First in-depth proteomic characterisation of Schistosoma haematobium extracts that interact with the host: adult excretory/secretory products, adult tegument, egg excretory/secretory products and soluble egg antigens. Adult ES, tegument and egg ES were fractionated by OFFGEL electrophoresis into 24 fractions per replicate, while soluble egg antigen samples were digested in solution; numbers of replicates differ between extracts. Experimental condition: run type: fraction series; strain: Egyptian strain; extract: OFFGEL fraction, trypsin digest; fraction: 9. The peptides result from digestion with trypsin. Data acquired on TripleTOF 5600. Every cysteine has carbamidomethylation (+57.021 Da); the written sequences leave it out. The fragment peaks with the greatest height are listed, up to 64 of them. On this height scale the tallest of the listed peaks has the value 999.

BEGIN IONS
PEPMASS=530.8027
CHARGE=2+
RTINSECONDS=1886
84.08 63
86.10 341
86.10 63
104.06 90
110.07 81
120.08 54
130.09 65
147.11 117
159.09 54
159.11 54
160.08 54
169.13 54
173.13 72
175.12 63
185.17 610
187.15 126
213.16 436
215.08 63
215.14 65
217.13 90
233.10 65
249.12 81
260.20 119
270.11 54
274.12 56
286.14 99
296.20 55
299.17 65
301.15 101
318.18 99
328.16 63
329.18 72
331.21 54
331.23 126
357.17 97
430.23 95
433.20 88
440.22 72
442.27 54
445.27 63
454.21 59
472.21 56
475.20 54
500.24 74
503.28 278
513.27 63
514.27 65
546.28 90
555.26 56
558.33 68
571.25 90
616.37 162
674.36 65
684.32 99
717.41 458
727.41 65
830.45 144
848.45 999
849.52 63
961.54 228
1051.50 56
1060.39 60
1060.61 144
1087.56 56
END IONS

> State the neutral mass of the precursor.
Subtract 1.00728 from the m/z and multiply the result by 2: 1059.591 Da.

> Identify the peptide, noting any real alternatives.
#1 VLMTLGDAIK: 0.99

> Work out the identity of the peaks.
{"84.08": "immonium K-NH3", "86.10": "immonium L/I", "104.06": "immonium M", "130.09": "y1-NH3", "147.11": "y1", "185.17": "a2", "187.15": "internal-TL-CO", "213.16": "b2", "215.14": "internal-TL", "260.20": "y2", "331.23": "y3", "503.28": "y5", "558.33": "b5", "616.37": "y6", "717.41": "y7", "830.45": "y8-H2O", "848.45": "y8", "961.54": "y9", "1060.61": "parent"}

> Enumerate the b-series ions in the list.
b2 and b5.

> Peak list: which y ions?
y1, y2, y3, y5, y6, y7, y8 and y9.